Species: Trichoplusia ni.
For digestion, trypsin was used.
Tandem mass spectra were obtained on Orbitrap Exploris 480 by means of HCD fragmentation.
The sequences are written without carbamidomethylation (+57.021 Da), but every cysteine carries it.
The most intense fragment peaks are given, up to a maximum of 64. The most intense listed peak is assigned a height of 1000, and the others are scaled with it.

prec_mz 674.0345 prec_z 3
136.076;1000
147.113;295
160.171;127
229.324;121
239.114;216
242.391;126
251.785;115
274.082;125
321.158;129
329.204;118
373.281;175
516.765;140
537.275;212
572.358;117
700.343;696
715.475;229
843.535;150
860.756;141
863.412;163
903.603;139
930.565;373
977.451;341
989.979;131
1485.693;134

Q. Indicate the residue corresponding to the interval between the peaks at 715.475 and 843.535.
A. Observed difference: 128.060. Matching residue: glutamine (Q). Residue mass: 128.059.

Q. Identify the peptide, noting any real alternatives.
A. THIGGAYYNLSQLQTLLK, 0.99

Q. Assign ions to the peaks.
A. imm. Y 136.076 | b7 700.343 | y8 930.565 | b9 977.451 | y1 147.113 | y6 715.475 | b2 239.114 | b6 537.275 | y3 373.281 | b8 863.412 | y7 843.535

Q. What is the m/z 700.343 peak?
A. For m/z 700.343, the assignment is b7: the first 7 residues (THIGGAY), charge 1+.

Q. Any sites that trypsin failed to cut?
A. No site was missed.